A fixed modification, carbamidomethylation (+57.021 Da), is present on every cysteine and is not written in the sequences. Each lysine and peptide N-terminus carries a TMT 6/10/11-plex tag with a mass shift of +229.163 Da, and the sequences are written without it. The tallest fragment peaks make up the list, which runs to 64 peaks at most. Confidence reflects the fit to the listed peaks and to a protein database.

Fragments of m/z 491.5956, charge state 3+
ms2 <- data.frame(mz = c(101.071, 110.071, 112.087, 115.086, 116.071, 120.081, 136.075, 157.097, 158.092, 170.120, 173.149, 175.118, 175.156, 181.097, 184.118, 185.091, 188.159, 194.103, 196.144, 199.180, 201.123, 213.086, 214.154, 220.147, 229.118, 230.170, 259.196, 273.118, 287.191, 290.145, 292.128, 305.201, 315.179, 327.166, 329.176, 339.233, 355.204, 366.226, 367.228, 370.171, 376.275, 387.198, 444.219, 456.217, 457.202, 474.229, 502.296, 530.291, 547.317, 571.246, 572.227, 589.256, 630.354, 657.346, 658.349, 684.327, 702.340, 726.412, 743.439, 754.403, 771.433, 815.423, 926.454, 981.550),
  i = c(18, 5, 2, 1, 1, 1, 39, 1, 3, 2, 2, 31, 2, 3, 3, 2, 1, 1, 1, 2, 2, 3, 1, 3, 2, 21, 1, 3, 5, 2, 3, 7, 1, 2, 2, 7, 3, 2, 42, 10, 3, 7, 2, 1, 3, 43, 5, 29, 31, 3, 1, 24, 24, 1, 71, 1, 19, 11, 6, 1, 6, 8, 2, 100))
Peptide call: HYQILDSPDR
Assignment confidence: 0.99
Molecular formula: C62[13C]4H102N17[15N]O20; Bond coverage: 9 of 9; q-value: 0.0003; Protein match: UMOD/GP2/OIT3-like D8C domain-containing protein (NEMVEDRAFT_v1g242253, A7S1S9); Organism: Nematostella vectensis; Measured neutral mass: 1471.765 Da; Stretches of unproven order: none
Identified fragments: [(175.118, "y(1)"), (290.145, "y(2)"), (387.198, "y(3)"), (194.103, "y(3)²⁺"), (474.229, "y(4)"), (589.256, "y(5)"), (702.340, "y(6)"), (815.423, "y(7)"), (367.228, "b(1)"), (184.118, "b(1)²⁺"), (530.291, "b(2)"), (658.349, "b(3)"), (771.433, "b(4)"), (158.092, "y(1)-NH3"), (273.118, "y(2)-NH3"), (370.171, "y(3)-NH3"), (456.217, "y(4)-H2O"), (457.202, "y(4)-NH3"), (571.246, "y(5)-H2O"), (572.227, "y(5)-NH3"), (684.327, "y(6)-H2O"), (926.454, "y(8)-NH3"), (754.403, "b(4)-NH3"), (339.233, "a(1)"), (502.296, "a(2)"), (630.354, "a(3)"), (743.439, "a(4)"), (157.097, "internal-SP-CO"), (185.091, "internal-SP"), (201.123, "internal-LD-CO"), (213.086, "internal-PD"), (229.118, "internal-LD"), (292.128, "internal-YQ"), (101.071, "imm Q"), (110.071, "imm H"), (112.087, "imm R-NH3"), (136.075, "imm Y"), (230.170, "tag ion")]

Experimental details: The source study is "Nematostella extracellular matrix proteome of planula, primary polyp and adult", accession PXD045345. The sample comes from Nematostella vectensis. Sample details: material: decellularized mesoglea (extracellular matrix). Enzymatic digestion was performed using trypsin. Instrument = Q Exactive.